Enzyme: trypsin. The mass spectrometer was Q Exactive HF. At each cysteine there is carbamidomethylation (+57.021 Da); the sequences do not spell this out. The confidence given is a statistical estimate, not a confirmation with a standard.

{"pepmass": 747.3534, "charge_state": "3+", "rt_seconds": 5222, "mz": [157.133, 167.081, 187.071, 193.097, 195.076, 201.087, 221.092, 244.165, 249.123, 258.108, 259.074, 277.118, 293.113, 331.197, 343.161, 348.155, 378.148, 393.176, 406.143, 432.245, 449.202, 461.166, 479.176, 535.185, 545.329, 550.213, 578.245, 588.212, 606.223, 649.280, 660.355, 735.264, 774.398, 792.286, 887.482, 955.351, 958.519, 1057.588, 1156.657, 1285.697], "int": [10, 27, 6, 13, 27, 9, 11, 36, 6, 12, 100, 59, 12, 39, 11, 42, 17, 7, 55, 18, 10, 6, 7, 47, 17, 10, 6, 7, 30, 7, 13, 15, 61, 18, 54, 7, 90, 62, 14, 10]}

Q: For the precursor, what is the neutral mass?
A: A neutral mass of 2239.038 Da follows from (m/z − 1.00728) × 3.

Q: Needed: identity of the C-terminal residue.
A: Lysine, K.

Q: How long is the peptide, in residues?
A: A total of 20 residues.

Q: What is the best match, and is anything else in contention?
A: [Gln->pyro-Glu]-QM[Oxidation]FEAEGYEVVAINDLTSPK, high, 99%

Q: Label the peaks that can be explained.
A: b2 (259.07); y9 (958.52); y10 (1057.59); y7 (774.40); int(FE) (277.12); b3 (406.14); y8 (887.48); b4 (535.19); int(FEA) (348.16); y3 (331.20); y2 (244.17); b5 (606.22); b2-CH4SO (195.08); b7 (792.29); y4 (432.25); a3 (378.15); y5 (545.33); b6 (735.26); y11 (1156.66); int(GY-CO) (193.10); y6 (660.36); int(YE) (293.11); int(AEG) (258.11); int(IND) (343.16); int(GY) (221.09); y12 (1285.70); int(GYEV) (449.20); int(EA) (201.09); b8 (955.35); int(EGYE) (479.18); b5-H2O (588.21); int(FE-CO) (249.12); int(EG) (187.07)